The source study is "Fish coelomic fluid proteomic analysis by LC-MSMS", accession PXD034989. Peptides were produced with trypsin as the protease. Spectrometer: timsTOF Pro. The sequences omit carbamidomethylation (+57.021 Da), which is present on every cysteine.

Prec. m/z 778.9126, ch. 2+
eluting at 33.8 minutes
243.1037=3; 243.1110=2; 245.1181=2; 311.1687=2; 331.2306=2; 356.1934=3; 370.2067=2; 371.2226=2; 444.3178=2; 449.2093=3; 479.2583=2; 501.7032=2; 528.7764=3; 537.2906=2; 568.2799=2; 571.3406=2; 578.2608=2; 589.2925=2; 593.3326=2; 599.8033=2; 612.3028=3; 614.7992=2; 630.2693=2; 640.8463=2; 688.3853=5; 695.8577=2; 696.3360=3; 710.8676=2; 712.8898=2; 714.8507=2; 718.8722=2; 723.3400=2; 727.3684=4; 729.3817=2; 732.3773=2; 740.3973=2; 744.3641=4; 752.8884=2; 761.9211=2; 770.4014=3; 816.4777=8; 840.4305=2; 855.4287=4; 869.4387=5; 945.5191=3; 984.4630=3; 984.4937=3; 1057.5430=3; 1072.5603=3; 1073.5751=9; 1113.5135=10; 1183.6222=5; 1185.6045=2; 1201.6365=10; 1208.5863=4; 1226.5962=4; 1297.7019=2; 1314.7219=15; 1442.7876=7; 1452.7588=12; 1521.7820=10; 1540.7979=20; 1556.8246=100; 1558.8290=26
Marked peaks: y3 +LAK = 331.2306, y4 +L = 444.3178, y6 +DE = 688.3853, y7 +K = 816.4777, y8 +E = 945.5191, y9 +Q = 1073.5751, y9 2+ = 537.2906, y10 +Q = 1201.6365, y11 +L = 1314.7219, y12 +Q = 1442.7876, b2 +NQ = 243.1110, b3 +L = 356.1934, b5 +QQ = 612.3028, b7 +EK = 869.4387, b8 +D = 984.4630, b9 +E = 1113.5135, b10 +L = 1226.5962, y9-NH3 2+ = 528.7764, y10-H2O = 1183.6222, y11-NH3 = 1297.7019, y12-H2O 2+ = 712.8898, b6-H2O = 723.3400, b10-H2O = 1208.5863, precursor-NH3 2+ = 770.4014, precursor = 1556.8246, int(QLQ) = 370.2067
Peptide call: NQLQQEKDELLAK
Posterior probability: 0.99
Molecular formula: C66H113N19O24 | Share of listed intensity explained: 60% | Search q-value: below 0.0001 | Stretches of unproven order: L11-K13